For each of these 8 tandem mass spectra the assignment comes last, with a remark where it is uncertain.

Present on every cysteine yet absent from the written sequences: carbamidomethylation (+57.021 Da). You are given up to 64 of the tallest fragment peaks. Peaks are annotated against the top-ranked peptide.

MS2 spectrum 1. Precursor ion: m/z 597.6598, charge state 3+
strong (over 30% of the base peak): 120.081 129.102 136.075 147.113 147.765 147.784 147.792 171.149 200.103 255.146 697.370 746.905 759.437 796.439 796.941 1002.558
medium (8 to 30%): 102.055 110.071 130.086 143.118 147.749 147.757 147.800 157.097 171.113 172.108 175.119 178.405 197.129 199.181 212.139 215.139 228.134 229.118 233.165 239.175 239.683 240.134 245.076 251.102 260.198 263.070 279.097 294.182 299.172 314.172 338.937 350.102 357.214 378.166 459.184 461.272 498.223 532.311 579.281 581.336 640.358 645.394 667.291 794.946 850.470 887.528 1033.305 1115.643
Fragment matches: y1 +K = 147.11; y2 +I = 260.20; y4 +SN = 461.27; y5 +A = 532.31; y6 +L = 645.39; y7 +N = 759.44; y8 +K = 887.53; y9 +D = 1002.56; y10 +I = 1115.64; y12^2 +DY = 697.37; y13^2 +V = 746.91; y14^2 +V = 796.44; y1-18 = 129.10; y1-17 = 130.09; y3-17 = 357.21; a2 = 171.11; internal NLA = 299.17; internal VVD = 314.17; internal VDY = 378.17; imm Y = 136.08; y14^2+i = 796.94
Top candidate: [Acetyl]-GVVVDYIDKNLASNIK as its M+1 isotope
Confidence: 99%

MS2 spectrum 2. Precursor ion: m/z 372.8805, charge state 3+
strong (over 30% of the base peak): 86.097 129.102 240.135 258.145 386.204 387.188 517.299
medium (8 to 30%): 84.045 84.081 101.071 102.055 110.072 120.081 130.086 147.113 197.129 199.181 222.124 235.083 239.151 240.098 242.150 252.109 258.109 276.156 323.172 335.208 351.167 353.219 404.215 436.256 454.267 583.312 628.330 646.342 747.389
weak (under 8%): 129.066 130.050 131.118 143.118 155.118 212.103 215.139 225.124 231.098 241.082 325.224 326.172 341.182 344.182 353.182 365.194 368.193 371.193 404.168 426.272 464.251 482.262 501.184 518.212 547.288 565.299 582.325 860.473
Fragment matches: nothing assigned
Top candidate: no reliable match

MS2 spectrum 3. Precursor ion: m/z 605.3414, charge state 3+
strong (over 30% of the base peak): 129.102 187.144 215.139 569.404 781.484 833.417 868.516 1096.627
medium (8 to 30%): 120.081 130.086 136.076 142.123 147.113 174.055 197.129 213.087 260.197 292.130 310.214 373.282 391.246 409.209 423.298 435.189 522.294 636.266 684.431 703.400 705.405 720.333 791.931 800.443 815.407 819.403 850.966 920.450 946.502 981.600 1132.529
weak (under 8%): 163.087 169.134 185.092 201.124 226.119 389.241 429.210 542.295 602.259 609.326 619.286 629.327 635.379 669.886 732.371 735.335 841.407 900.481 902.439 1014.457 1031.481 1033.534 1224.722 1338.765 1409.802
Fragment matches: nothing assigned
Top candidate: unknown

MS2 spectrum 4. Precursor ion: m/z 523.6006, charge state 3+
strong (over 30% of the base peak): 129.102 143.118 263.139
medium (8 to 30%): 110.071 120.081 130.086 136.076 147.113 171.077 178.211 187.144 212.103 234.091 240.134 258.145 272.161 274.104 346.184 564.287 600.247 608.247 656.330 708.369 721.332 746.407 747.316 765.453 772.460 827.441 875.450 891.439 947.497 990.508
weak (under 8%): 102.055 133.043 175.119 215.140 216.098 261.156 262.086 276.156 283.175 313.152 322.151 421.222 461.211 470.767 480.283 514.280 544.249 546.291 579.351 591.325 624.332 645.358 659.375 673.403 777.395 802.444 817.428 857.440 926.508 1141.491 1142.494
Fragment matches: y1 +R = 175.12; y3 +GN = 346.18; y4 +D = 461.21; y5 +M[Oxidation] = 608.25; y6 +I = 721.33; y8 +GI = 891.44; y9 +V = 990.51; y10^2 +H = 564.29; y12^2 +PS = 656.33; b3 +GSL = 258.15; y5-64 = 544.25; y8-64 = 827.44; y9-64 = 926.51; y12-64^2 = 624.33; b3-18 = 240.13; imm H = 110.07
Top candidate: GSLPSHVGIIM[Oxidation]DGNR
Confidence: 99%

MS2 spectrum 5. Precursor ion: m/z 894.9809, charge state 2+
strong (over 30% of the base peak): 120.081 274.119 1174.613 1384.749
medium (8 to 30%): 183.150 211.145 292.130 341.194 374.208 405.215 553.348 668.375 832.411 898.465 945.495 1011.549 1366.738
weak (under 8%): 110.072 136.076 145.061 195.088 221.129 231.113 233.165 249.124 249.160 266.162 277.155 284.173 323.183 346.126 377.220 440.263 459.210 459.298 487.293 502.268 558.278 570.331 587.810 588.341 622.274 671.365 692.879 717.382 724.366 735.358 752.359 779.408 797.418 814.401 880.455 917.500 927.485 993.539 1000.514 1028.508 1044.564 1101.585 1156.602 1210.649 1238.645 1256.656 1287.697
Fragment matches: y2 +HK = 284.17; y3 +G = 341.19; y4 +V = 440.26; y5 +L = 553.35; y6 +D = 668.38; y7 +E = 797.42; y8 +T = 898.47; y9 +I = 1011.55; y10 +Y = 1174.61; y10^2 = 587.81; y11 +I = 1287.70; y12 +P = 1384.75; y12^2 = 692.88; y2-18 = 266.16; y3-18 = 323.18; y7-18 = 779.41; y8-18 = 880.46; y9-18 = 993.54; y10-18 = 1156.60; y12-18 = 1366.74; internal IP-28 = 183.15; internal GH = 195.09; internal IP = 211.15; internal IY-28 = 249.16; internal IY = 277.16; internal TED = 346.13; internal PIY = 374.21; internal ITED = 459.21; internal IPIY = 487.29; internal PIYIT = 588.34; internal PIYITE = 717.38; imm H = 110.07; imm F = 120.08; imm Y = 136.08
Top candidate: [Acetyl]-TFIPIYITEDLVGHK as its M+1 isotope
Confidence: 99%

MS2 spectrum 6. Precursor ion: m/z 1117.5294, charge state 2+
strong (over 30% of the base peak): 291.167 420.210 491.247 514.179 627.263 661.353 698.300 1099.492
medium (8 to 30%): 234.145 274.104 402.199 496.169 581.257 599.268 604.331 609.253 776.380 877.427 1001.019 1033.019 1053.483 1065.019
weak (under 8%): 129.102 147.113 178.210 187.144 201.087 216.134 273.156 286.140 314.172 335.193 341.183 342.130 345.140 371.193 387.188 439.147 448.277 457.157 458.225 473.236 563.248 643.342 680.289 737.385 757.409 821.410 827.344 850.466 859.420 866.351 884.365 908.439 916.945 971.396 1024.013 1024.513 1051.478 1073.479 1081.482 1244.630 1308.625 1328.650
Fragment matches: nothing assigned
Top candidate: not identified

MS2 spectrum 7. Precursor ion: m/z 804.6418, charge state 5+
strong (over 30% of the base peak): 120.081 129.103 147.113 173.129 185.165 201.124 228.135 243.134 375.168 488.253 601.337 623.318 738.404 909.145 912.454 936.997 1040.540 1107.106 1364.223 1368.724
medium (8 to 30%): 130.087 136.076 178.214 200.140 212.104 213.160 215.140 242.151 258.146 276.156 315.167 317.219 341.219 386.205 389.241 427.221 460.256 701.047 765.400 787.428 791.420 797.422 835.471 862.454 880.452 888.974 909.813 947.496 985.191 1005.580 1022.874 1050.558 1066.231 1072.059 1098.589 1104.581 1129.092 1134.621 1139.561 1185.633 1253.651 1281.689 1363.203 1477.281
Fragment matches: nothing assigned
Top candidate: not identified

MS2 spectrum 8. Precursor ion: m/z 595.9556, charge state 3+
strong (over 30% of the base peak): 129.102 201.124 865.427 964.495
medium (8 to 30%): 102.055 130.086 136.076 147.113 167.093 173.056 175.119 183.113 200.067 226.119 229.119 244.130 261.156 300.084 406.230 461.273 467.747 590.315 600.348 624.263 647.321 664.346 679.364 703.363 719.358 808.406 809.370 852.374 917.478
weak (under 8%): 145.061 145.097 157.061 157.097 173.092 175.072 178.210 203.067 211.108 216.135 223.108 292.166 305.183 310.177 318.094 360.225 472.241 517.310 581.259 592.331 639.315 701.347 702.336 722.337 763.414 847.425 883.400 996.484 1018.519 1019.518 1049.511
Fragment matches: y1 +K = 147.11; y2 +N = 261.16; y3 +V = 360.23; y4 +T = 461.27; y5 +E = 590.32; y6 +E = 719.36; y8^2 +SK = 467.75; y9 +D = 1049.51; y11^2 +DI = 639.32; y12^2 +K = 703.36; y1-18 = 129.10; y1-17 = 130.09; y2-17 = 244.13; y6-18 = 701.35; y6-17 = 702.34; a1 = 102.06; internal KDID = 472.24; imm Y = 136.08
Top candidate: [Acetyl]-SSYKDIDSKEETVNK as its M+1 isotope
Confidence: 99%

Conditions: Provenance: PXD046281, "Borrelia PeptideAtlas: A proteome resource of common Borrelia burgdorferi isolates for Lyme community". Source organism: Borreliella burgdorferi. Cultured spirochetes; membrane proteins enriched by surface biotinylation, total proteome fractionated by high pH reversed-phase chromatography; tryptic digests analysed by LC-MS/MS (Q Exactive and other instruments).